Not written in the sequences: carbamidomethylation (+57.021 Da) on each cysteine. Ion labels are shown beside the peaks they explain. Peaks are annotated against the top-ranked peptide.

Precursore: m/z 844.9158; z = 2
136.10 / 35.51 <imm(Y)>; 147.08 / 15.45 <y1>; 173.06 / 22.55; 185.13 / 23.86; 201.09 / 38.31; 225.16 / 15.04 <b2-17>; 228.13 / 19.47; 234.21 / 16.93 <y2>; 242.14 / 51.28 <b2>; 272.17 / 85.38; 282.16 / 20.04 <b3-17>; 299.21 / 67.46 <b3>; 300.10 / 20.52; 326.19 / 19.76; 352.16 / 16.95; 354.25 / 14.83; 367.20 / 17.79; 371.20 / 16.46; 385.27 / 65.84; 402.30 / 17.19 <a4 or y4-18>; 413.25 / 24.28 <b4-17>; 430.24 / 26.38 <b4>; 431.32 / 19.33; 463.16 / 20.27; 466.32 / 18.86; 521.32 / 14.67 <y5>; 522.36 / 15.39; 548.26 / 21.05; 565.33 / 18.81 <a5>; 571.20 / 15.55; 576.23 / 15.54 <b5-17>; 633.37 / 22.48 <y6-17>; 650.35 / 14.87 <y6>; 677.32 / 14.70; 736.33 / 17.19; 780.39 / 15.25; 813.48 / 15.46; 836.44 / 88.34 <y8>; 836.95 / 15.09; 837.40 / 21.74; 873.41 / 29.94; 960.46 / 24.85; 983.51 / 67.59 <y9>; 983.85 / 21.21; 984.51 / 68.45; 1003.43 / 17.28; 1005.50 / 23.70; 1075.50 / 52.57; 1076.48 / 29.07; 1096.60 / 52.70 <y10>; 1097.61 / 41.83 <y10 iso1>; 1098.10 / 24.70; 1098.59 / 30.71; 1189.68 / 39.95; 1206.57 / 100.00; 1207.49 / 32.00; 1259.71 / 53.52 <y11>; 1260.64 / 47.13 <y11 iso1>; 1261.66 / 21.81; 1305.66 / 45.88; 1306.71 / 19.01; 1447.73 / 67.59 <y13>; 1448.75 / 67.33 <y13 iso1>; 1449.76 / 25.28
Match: IQGMYIFGEETSVSK (very high, 99%)
Bonds covered: 10 of 14
From protein: Uncharacterized protein (Nmar_1179, A9A5S0)
Location: 322-336
Taxon: Nitrosopumilus maritimus

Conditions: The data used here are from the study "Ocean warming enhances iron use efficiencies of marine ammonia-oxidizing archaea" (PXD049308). organism=Nitrosopumilus maritimus SCM1. Sample conditions: strain: SCM1; material: whole cells; medium: trace metal clean medium with 1 mM ammonia. Proteolytic enzyme: trypsin. Instrument = Orbitrap Fusion. The fragment scans are low resolution (about ±0.5 m/z).